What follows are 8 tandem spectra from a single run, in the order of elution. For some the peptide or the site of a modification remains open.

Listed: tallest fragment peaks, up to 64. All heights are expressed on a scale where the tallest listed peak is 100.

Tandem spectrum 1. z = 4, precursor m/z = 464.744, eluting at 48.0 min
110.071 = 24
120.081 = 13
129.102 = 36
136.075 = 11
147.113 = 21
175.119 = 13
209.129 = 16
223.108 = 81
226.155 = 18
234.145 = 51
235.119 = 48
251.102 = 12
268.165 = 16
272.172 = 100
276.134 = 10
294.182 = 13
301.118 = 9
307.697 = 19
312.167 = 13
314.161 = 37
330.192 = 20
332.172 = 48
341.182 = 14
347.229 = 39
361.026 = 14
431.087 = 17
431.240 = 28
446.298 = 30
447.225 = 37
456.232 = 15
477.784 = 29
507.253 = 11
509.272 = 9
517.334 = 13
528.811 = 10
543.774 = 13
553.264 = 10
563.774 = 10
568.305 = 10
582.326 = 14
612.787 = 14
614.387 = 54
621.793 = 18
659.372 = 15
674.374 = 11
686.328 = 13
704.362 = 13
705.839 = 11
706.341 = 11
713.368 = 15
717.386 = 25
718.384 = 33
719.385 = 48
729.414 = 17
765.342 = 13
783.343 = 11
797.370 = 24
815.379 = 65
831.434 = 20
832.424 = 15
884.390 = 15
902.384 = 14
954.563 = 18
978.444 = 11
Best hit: HPPVE(-h2o)SGDTPKDPAVISK
Chance of being right: 30%
Lower-ranked matches: HPPVESGD(-h2o)TPKDPAVISK (30%); HPPVES(-h2o)GDTPKDPAVISK (25%)
Too few site-determining ions to place the modification firmly.
Neutral mass: 1854.947 Da
Annotated peaks under the best match: y(1) 147.113 | y(2) 234.145 | y(3) 347.229 | y(4) 446.298 | y(5) 517.334 | y(6) 614.387 | y(6)(2+) 307.697 | y(7) 729.414 | y(9) 954.563 | y(9)(2+) 477.784 | y(14)(2+) 713.368 | b(2) 235.119 | b(3) 332.172 | b(4) 431.240 | b(7) 686.328 | b(12)(2+) 621.793 | b(14)(2+) 705.839 | y(1)-H2O 129.102 | y(14)-H2O(2+) 704.362 | b(3)-H2O 314.161 | b(8)-H2O 783.343 | b(9)-H2O 884.390 | b(12)-H2O(2+) 612.787 | int PK 226.155 | int PAV 268.165 | int PPV 294.182 | int PKD 341.182 | int PKDPA 509.272 | immonium H 110.071 | b(14)(2+) isotope 706.341

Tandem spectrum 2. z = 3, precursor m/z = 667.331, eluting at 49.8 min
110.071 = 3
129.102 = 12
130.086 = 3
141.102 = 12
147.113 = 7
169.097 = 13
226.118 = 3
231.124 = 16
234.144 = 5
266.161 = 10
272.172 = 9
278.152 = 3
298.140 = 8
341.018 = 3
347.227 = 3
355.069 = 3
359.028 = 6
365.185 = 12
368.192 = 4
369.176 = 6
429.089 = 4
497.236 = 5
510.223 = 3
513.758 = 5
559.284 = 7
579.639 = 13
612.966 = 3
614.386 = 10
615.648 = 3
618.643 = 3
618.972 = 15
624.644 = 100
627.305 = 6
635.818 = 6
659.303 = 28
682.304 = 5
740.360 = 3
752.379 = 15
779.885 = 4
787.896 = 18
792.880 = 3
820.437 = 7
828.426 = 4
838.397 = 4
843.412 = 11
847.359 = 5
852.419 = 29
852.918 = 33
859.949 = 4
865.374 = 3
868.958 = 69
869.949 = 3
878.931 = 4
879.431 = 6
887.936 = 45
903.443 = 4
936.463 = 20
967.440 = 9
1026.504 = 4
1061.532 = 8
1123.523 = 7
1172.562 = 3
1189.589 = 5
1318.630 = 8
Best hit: GAPAEAGKEQKE(-h2o)TNIESMK
Chance of being right: 30%
Lower-ranked matches: GAPAEAGKEQKETNIE(-h2o)SMK (30%); GAPAEAGKEQKET(-h2o)NIESMK (20%)
Too few site-determining ions to place the modification firmly.
Neutral mass: 1998.971 Da
Annotated peaks under the best match: y(1) 147.113 | y(2) 278.152 | y(3) 365.185 | y(9) 1061.532 | y(10) 1189.589 | y(11) 1318.630 | y(13)(2+) 752.379 | y(14)(2+) 787.896 | y(15)(2+) 852.419 | y(16)(2+) 887.936 | y(17)(2+) 936.463 | y(17)(3+) 624.644 | b(3) 226.118 | b(6) 497.236 | y(1)-H2O 129.102 | y(1)-NH3 130.086 | y(10)-NH3 1172.562 | y(15)-H2O(2+) 843.412 | y(16)-H2O(2+) 878.931 | y(16)-NH3(2+) 879.431 | b(17)-H2O(2+) 852.918 | int PAE 298.140 | int QKE(-h2o) 368.192 | int APAE 369.176

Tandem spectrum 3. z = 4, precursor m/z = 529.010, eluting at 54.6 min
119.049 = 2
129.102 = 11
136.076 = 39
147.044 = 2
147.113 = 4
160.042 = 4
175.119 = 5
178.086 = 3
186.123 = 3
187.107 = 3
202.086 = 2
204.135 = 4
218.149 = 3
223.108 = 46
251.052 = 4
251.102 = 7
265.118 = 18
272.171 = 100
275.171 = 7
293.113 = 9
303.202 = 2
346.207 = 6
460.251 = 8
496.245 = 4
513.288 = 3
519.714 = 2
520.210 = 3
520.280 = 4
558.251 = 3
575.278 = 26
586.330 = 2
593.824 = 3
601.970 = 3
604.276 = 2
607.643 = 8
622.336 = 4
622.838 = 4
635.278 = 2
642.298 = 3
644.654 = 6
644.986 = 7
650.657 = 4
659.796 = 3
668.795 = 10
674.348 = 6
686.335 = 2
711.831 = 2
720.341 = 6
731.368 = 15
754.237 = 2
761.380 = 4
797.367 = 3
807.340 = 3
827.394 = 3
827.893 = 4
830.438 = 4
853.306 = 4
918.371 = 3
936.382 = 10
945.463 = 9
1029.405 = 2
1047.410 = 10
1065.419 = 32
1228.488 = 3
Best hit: YENGKYDIK(cam)DVGVDNAGAK
Chance of being right: 50%
Lower-ranked matches: YENGKYD(cam)IKDVGVDNAGAK (20%)
Too few site-determining ions to place the modification firmly.
Neutral mass: 2112.011 Da
Annotated peaks under the best match: y(1) 147.113 | y(2) 218.149 | y(3) 275.171 | y(4) 346.207 | y(5) 460.251 | y(6) 575.278 | y(7) 674.348 | y(8) 731.368 | y(9) 830.438 | y(10) 945.463 | y(12)(2+) 622.336 | y(14)(2+) 761.380 | y(17)(3+) 607.643 | y(18)(3+) 650.657 | b(2) 293.113 | b(10)(2+) 642.298 | b(12)(2+) 720.341 | b(14)(2+) 827.394 | y(1)-H2O 129.102 | y(6)-NH3 558.251 | b(12)-NH3(2+) 711.831 | a(2) 265.118 | int KYDI 520.280 | immonium Y 136.076 | y(12)(2+) isotope 622.838 | b(14)(2+) isotope 827.893

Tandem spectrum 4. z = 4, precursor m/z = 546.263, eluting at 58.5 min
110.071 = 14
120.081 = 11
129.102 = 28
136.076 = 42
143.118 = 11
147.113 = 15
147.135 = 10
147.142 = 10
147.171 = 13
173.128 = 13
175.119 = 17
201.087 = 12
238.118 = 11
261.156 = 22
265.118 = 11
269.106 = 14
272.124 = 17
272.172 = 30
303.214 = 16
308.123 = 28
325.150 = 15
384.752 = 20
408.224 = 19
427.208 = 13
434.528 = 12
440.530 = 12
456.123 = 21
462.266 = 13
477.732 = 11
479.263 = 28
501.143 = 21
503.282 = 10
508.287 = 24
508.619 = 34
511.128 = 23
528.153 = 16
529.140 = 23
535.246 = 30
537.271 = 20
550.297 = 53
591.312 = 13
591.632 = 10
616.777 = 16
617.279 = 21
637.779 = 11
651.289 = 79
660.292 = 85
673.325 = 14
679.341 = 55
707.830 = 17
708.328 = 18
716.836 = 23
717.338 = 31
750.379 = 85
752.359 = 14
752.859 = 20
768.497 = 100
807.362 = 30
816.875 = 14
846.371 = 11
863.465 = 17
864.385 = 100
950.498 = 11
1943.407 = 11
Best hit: NK(me3)HMNADTDYSIAEAAFNK
Chance of being right: 80%
Neutral mass: 2181.023 Da
Annotated peaks: y(1) 147.113 | y(2) 261.156 | y(3) 408.224 | y(4) 479.263 | y(5) 550.297 | y(6) 679.341 | y(7) 750.379 | y(8) 863.465 | y(9) 950.498 | b(7)(2+) 427.208 | b(8)(2+) 477.732 | b(9)(2+) 535.246 | b(10)(2+) 616.777 | b(11)(2+) 660.292 | b(11)(3+) 440.530 | b(12)(2+) 716.836 | b(13)(2+) 752.359 | b(14)(2+) 816.875 | y(1)-H2O 129.102 | b(11)-H2O(2+) 651.289 | b(12)-H2O(2+) 707.830 | b(12)-NH3(2+) 708.328 | int AE 201.087 | int HM 269.106 | int AEA 272.124 | immonium H 110.071 | immonium F 120.081 | immonium Y 136.076 | b(10)(2+) isotope 617.279 | b(12)(2+) isotope 717.338 | b(13)(2+) isotope 752.859

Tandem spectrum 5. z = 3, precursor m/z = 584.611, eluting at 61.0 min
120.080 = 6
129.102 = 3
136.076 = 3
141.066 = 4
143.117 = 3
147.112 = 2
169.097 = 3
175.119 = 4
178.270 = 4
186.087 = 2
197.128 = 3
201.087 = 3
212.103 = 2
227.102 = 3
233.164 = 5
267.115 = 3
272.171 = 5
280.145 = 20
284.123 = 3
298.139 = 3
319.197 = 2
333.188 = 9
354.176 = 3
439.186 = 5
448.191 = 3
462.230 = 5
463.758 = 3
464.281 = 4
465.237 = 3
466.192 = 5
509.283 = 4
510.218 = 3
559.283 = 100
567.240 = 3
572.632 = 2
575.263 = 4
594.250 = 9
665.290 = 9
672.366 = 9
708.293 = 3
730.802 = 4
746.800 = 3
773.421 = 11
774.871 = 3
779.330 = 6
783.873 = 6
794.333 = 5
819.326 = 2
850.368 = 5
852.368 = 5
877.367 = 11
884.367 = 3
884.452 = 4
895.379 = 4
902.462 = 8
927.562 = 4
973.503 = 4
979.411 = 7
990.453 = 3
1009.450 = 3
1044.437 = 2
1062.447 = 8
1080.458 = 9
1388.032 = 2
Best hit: GGAPAEGE(-h2o)GAAETLPEASR
Chance of being right: 60%
Lower-ranked matches: GGAPAE(-h2o)GEGAAETLPEASR (25%)
Too few site-determining ions to place the modification firmly.
Neutral mass: 1750.811 Da
Annotated peaks under the best match: y(1) 175.119 | y(3) 333.188 | y(4) 462.230 | y(5) 559.283 | y(5)(2+) 280.145 | y(6) 672.366 | y(7) 773.421 | y(8) 902.462 | y(9) 973.503 | y(16)(2+) 783.873 | b(3) 186.087 | b(5) 354.176 | b(9) 708.293 | b(10) 779.330 | b(11) 850.368 | b(12) 979.411 | b(13) 1080.458 | y(8)-H2O 884.452 | y(16)-H2O(2+) 774.871 | b(13)-H2O 1062.447 | int AP 169.097 | int AE 201.087 | int PE 227.102 | int PAE 298.139 | int PAEGE(-h2o) 466.192

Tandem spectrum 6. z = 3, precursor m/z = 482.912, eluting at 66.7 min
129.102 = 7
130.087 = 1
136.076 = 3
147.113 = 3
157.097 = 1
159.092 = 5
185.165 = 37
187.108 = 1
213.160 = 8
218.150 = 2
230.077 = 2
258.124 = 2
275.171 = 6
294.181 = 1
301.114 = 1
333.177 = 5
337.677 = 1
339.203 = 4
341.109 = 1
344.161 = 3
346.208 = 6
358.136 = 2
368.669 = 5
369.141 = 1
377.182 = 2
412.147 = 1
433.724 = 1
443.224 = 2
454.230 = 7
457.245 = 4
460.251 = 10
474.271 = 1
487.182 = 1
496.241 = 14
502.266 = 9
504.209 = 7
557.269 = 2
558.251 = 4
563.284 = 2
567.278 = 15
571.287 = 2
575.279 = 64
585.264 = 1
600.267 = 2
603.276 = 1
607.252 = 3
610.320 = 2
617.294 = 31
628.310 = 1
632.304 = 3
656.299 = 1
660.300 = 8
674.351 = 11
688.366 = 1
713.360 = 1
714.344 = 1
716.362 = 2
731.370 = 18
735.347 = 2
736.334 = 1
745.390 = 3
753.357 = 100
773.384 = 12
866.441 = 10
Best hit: YD(-h2o)IKDVGVDNAGAK
Chance of being right: 65%
Lower-ranked matches: YDIKD(-h2o)VGVDNAGAK (15%)
Too few site-determining ions to place the modification firmly.
Neutral mass: 1445.714 Da
Annotated peaks under the best match: y(1) 147.113 | y(2) 218.150 | y(3) 275.171 | y(4) 346.208 | y(5) 460.251 | y(6) 575.279 | y(7) 674.351 | y(7)(2+) 337.677 | y(8) 731.370 | b(4) 502.266 | b(5) 617.294 | b(6) 716.362 | b(7) 773.384 | y(1)-H2O 129.102 | y(1)-NH3 130.087 | y(5)-NH3 443.224 | y(6)-H2O 557.269 | y(6)-NH3 558.251 | y(8)-H2O 713.360 | y(8)-NH3 714.344 | b(5)-NH3 600.267 | a(4) 474.271 | a(6) 688.366 | a(7) 745.390 | int VG 157.097 | int DN 230.077 | int DNA 301.114 | int D(-h2o)IK 339.203 | int DNAG 358.136 | int D(-h2o)IKD 454.230 | immonium Y 136.076

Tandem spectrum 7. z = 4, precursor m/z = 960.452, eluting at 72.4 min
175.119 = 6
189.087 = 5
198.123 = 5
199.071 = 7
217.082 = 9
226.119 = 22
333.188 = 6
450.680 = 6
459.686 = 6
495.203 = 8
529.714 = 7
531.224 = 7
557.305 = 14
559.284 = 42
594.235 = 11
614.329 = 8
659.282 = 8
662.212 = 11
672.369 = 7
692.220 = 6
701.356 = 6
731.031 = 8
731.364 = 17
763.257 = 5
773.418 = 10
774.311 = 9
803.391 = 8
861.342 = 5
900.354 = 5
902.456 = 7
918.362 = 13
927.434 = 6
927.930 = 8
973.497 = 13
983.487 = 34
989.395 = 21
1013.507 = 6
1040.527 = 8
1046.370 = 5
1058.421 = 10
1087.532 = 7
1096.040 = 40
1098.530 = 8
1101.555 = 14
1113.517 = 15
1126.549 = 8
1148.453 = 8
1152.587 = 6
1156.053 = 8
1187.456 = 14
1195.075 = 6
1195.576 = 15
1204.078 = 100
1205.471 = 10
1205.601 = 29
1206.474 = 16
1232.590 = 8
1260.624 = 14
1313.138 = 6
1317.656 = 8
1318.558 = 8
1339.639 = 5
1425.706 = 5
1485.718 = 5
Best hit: (ac)-SPSM(ox)AQDSGASELLPNGDLEKRSEPQPEEGSPAGGQK
Chance of being right: 30%
Neutral mass: 3837.779 Da
Annotated peaks: y(6) 557.305 | y(8) 701.356 | y(21)(2+) 1098.530 | y(23)(2+) 1204.078 | y(24)(2+) 1260.624 | y(23)-H2O(2+) 1195.075 | y(23)-NH3(2+) 1195.576 | int PAG 226.119 | int PSM(ox)AQ 531.224

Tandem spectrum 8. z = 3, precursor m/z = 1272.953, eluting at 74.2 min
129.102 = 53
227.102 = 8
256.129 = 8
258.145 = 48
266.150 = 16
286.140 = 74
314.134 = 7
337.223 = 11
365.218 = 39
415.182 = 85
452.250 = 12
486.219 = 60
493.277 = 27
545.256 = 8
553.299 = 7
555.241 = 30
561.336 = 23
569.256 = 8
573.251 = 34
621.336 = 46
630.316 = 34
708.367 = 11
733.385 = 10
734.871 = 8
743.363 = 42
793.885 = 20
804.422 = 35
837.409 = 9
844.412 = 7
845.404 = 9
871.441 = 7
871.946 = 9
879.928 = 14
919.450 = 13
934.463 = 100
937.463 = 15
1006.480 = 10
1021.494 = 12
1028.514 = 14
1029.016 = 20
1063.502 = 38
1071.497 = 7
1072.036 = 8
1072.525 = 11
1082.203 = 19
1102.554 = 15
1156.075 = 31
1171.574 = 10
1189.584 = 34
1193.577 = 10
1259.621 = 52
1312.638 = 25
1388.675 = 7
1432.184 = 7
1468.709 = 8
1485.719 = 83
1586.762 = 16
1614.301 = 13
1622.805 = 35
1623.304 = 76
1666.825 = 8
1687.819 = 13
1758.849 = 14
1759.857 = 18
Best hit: (cam)-VEEASPPAVQQPTDPASPTVATTPEPVGSDAGDKNATK
Chance of being right: 65%
Lower-ranked matches: VE(cam)EASPPAVQQPTDPASPTVATTPEPVGSDAGDKNATK (5%)
Too few site-determining ions to place the modification firmly.
Neutral mass: 3815.837 Da
Annotated peaks under the best match: y(5) 561.336 | y(7) 733.385 | y(8) 804.422 | y(9) 919.450 | y(10) 1006.480 | y(11) 1063.502 | y(13) 1259.621 | y(13)(2+) 630.316 | y(14) 1388.675 | y(15) 1485.719 | y(15)(2+) 743.363 | y(16) 1586.762 | y(16)(2+) 793.885 | y(17) 1687.819 | y(17)(2+) 844.412 | y(18) 1758.849 | y(18)(2+) 879.928 | y(21)(2+) 1028.514 | y(22)(2+) 1072.036 | y(24)(2+) 1156.075 | y(27)(2+) 1312.638 | y(33)(2+) 1622.805 | b(2) 286.140 | b(3) 415.182 | b(4) 486.219 | b(5) 573.251 | b(9) 937.463 | b(11) 1193.577 | y(29)-NH3(2+) 1432.184 | y(33)-NH3(2+) 1614.301 | b(5)-H2O 555.241 | a(1) 129.102 | a(2) 258.145 | a(5) 545.256 | int PE 227.102 | int ASP 256.129 | int PPA 266.150 | int PTD 314.134 | int PPAV 365.218 | int PPAVQ 493.277 | int PASPTV 553.299 | int PTDPAS 569.256 | int PPAVQQ 621.336 | y(21)(2+) isotope 1029.016 | y(33)(2+) isotope 1623.304 | y(18) isotope 1759.857

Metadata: The sample material stems from Homo sapiens. Cross-linking mass spectrometry of recombinant DNMT3A1 (residues 1-427) bound to H3Kc36me2-modified nucleosomes, to map the interfaces between the methyltransferase and the nucleosome. All runs come from one cross-linked complex and are repeat injections or replicates, with no condition groups. Conditions of this sample: material: recombinant DNMT3A1 (1-427) in complex with H3Kc36me2 nucleosomes; treatment: EDC/sulfo-NHS cross-linking; extract: gel bands above DNMT3A1 1-427, tryptic digest. Proteolysis: trypsin. Mass spectrometer used: Orbitrap Fusion Lumos.